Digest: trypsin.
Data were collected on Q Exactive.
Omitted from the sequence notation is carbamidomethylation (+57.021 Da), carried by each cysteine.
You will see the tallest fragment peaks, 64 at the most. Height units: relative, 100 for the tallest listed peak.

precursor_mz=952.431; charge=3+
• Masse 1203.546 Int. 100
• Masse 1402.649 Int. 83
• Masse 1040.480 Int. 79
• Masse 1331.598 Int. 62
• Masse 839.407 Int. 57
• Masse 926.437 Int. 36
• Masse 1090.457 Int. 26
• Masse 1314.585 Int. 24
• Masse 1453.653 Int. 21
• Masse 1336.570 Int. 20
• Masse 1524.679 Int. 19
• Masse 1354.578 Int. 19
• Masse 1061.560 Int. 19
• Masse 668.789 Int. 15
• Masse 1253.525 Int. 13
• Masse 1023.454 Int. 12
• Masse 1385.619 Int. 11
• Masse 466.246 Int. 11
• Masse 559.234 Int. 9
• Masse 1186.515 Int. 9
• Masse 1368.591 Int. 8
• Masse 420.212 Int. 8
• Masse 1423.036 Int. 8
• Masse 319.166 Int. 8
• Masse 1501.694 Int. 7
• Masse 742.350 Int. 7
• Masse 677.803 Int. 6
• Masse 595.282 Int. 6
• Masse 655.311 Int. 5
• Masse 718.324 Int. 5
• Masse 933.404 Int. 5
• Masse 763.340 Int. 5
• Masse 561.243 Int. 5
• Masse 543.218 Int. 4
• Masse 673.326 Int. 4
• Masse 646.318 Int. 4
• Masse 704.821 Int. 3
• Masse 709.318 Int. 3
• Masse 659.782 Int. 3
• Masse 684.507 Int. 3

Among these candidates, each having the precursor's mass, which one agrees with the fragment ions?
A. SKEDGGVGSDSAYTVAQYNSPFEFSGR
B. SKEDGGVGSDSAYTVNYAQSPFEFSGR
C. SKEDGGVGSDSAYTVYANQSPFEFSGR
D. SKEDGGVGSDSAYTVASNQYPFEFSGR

A, SKEDGGVGSDSAYTVAQYNSPFEFSGR.

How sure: 99%
Peak assignments: 1203.546 is y10, 1402.649 is y12, 1040.480 is y9, 1331.598 is y11, 839.407 is y7, 926.437 is y8, 1090.457 is b12, 1314.585 is y11-NH3, 1453.653 is b15, 1336.570 is b14-H2O, 1524.679 is b16, 1354.578 is b14, 668.789 is b14-H2O^2, 1253.525 is b13, 1023.454 is y9-NH3, 1385.619 is y12-NH3, 466.246 is y4, 1186.515 is y10-NH3, 420.212 is y7^2, 319.166 is y3, 1501.694 is y13, 742.350 is y6, 677.803 is b14^2, 595.282 is y5, 655.311 is b7-H2O, 718.324 is b15-H2O^2, 673.326 is b7